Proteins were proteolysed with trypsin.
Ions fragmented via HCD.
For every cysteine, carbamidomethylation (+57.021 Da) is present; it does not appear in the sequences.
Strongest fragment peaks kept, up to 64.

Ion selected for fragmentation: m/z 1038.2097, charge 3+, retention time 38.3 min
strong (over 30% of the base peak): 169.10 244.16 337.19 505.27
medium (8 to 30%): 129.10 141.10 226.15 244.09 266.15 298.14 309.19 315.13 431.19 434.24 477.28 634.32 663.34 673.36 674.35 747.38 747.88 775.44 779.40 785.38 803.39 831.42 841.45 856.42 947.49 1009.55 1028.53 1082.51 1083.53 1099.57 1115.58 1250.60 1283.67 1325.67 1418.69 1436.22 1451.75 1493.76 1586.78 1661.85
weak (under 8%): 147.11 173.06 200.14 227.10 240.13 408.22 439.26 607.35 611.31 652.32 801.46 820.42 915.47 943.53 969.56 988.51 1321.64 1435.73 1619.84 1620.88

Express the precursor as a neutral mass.
3111.607 Da [(m/z − 1.00728) × 3].

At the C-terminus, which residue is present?
K = lysine.

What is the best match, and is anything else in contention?
1) (carb)-EAAKPAPAPAPAPAPAPAPAPEAPKEPAFDPK: 0.99

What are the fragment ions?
{"337.19": "internal PAPA", "244.16": "y2+", "169.10": "internal PA", "505.27": "internal PAPAPA", "244.09": "b2+", "1325.67": "y12+", "663.34": "y12++", "266.15": "internal PAP", "129.10": "y1-H2O+", "674.35": "y6+", "1493.76": "y14+", "947.49": "b10+", "1283.67": "b14+", "141.10": "internal PA-CO", "785.38": "y7-H2O+", "1028.53": "y9+", "1115.58": "b12+", "1451.75": "b16+", "226.15": "y2-H2O+", "747.88": "y14++ isotope", "747.38": "y14++", "1661.85": "y16+", "315.13": "b3+", "779.40": "b8+", "431.19": "internal PAFD", "298.14": "internal APE", "1099.57": "y10+", "831.42": "y16++", "803.39": "y7+", "434.24": "internal PAPAP", "200.14": "internal AK", "611.31": "b6+", "915.47": "y18++", "1619.84": "b18+", "652.32": "internal PEAPKE", "240.13": "internal APA", "147.11": "y1+", "227.10": "internal PE", "173.06": "b1+"}

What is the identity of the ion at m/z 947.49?
m/z 947.49 = b10+; the first 10 residues (EAAKPAPAPA), charge 1+.

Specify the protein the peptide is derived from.
Myosin light chain 4 (MYL4, P12829), residues 11 to 42.

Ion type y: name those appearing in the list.
y1, y2, y6, y7, y9, y10, y12, y14, y16 and y18.

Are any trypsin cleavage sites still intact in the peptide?
The enzyme failed to cut after K25, giving a count of 1.